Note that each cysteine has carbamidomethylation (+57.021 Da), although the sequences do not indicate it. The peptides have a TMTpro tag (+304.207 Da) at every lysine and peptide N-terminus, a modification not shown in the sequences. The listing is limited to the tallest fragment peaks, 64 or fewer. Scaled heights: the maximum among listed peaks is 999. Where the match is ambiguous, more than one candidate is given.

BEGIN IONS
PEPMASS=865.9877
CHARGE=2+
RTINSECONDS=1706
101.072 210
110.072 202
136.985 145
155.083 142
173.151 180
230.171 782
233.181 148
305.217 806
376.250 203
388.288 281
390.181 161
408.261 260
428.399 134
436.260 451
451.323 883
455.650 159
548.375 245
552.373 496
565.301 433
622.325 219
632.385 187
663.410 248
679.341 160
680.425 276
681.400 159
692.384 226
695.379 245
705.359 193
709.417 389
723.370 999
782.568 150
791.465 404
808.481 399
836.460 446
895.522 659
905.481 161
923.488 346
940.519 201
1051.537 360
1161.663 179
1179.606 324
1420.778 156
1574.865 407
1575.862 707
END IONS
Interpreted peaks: 451.323 = y1 +K; 552.373 = y2 +T; 680.425 = y3 +Q; 808.481 = y4 +Q; 895.522 = y5 +S; 436.260 = b1 +M; 565.301 = b2 +E; 622.325 = b3 +G; 723.370 = b4 +T; 836.460 = b5 +I; 923.488 = b6 +S; 1051.537 = b7 +Q; 1179.606 = b8 +Q; 663.410 = y3-NH3; 791.465 = y4-NH3; 705.359 = b4-H2O; 905.481 = b6-H2O; 408.261 = a1; 695.379 = a4; 101.072 = immonium Q; 305.217 = whole tag
Putative IDs: {"MEGTISQQTK": "99%"}
Elemental formula: C61[13C]14H129N15[15N]4O24S
Precursor mass error: +4.6 ppm
Explained intensity: 61%
Bonds covered: 9 of 9
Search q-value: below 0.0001
Protein: Citron Rho-interacting kinase (Cit, P49025)
Location: 1253-1262
Neutral mass: 1729.961 Da
Residues whose order the peaks leave open: none

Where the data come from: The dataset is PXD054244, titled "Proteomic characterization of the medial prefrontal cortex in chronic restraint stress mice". Source organism: Mus musculus. Experimental condition: material: medial prefrontal cortex. Proteolytic enzyme: trypsin. Instrument used: Orbitrap Fusion Lumos.